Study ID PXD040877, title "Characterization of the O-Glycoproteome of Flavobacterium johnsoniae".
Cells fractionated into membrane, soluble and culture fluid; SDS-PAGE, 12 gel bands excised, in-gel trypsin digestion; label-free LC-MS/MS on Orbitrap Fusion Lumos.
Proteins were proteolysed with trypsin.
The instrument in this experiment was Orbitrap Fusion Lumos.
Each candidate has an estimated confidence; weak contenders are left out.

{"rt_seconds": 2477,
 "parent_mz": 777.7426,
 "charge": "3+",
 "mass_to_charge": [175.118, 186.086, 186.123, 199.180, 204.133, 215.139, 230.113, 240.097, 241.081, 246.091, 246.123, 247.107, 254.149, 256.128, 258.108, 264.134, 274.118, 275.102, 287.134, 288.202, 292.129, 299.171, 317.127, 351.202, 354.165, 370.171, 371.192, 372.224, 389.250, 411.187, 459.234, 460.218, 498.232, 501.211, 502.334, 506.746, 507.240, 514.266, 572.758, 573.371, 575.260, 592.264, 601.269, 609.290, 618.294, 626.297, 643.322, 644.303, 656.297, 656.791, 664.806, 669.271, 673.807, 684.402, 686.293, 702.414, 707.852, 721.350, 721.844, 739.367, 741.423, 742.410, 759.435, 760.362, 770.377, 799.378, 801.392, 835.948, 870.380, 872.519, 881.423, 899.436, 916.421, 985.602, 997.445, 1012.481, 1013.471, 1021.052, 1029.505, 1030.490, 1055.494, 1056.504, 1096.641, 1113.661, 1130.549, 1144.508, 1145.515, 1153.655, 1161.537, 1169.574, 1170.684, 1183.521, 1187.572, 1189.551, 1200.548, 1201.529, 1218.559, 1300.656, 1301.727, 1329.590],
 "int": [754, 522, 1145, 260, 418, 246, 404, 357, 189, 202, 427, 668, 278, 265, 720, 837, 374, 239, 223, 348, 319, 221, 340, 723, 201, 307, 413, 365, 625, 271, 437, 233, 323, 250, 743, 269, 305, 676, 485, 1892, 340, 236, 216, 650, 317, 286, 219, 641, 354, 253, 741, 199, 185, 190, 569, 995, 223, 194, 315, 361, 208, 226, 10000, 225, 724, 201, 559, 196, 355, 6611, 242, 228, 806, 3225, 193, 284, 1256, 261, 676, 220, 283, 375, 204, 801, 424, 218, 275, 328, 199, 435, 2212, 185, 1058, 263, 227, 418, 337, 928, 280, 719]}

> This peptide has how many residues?
Number of residues: 22.

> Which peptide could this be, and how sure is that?
#1 QYGKPSPGTNMGQLLGEALTLR [99%]

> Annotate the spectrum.
ion	m/z
y(7)	759.435
y(8)	872.519
y(9)	985.602
y(11)	1170.684
y(5)	573.371
b(10)-NH3	1013.471
y(3)-H2O++	186.123
y(6)	702.414
a(2)	264.134
y(10)	1113.661
y(1)	175.118
y(4)	502.334
b(13)-H2O++	664.806
internal GEA	258.108
b(13)-NH3	1329.590
b(6)-NH3	644.303
y(3)	389.250
internal GQ	186.086
b(11)-NH3++	572.758
b(4)-H2O	459.234
b(12)-NH3	1201.529
internal LGEA	371.192
b(2)-H2O	274.118
y(3)-NH3	372.224
internal GEA-H2O	240.097
y(2)	288.202
internal MGQ	317.127
b(12)	1218.559
y(11)-NH3	1153.655
b(2)	292.129
b(14)-NH3++	721.844
internal PGTN	370.171
b(10)-NH3++	507.240
b(10)-H2O	1012.481
y(12)	1301.727
b(11)-NH3 isotope	1145.515
b(10)-H2O++	506.746
internal PGT	256.128
internal PGTNM	501.211
internal LT	215.139
b(2)-NH3	275.102
b(4)-NH3	460.218
b(12)-H2O	1200.548
y(7)-NH3	742.410
internal GQL	299.171
b(10)	1030.490
b(6)-H2O	643.322
b(11)-NH3	1144.508
b(12)-NH3++	601.269
y(7)-H2O	741.423
y(10)-NH3	1096.641
internal NM	246.091
b(11)	1161.537
y(16)++	835.948
b(14)-H2O++	721.350
y(6)-H2O	684.402
b(13)++	673.807

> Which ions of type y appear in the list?
y1, y2, y3, y4, y5, y6, y7, y8, y9, y10, y11, y12 and y16.

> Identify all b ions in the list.
b2, b10, b11, b12 and b13.

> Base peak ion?
m/z 759.435 is due to y(7), that is, the last 7 residues (GEALTLR), charge 1+.